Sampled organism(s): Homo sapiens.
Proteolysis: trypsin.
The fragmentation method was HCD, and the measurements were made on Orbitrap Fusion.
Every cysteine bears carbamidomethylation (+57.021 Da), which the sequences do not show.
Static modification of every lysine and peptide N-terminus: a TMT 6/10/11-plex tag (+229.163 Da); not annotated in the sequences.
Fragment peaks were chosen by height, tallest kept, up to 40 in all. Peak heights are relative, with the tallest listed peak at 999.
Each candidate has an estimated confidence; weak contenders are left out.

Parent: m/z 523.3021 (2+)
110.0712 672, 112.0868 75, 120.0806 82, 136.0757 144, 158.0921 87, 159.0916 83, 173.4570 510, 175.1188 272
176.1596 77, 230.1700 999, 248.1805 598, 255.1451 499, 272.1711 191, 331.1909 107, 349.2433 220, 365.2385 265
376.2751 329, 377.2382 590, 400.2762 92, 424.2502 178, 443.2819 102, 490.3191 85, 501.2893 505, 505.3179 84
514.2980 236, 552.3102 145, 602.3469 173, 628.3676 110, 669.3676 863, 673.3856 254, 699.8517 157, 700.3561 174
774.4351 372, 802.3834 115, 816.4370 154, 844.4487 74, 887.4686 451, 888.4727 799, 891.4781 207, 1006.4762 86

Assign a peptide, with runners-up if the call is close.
{"FPQATPR": "99%"}

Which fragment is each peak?
y1 (175.12), y2 (272.17), y6 (669.37), b1 (377.24), b3 (602.35), b4 (673.39), b5 (774.44), y1-NH3 (158.09), y2-NH3 (255.15), a1 (349.24), parent-H2O++ (514.30), Imm-R-NH3 (112.09), Imm-F (120.08), whole tag (230.17)

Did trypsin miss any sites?
Missed cleavages: none.

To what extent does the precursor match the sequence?
Computed m/z 523.3032, giving -2.2 ppm error.

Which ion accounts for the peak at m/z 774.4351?
The peak at m/z 774.4351 is b5: the first 5 residues (FPQAT), charge 1+.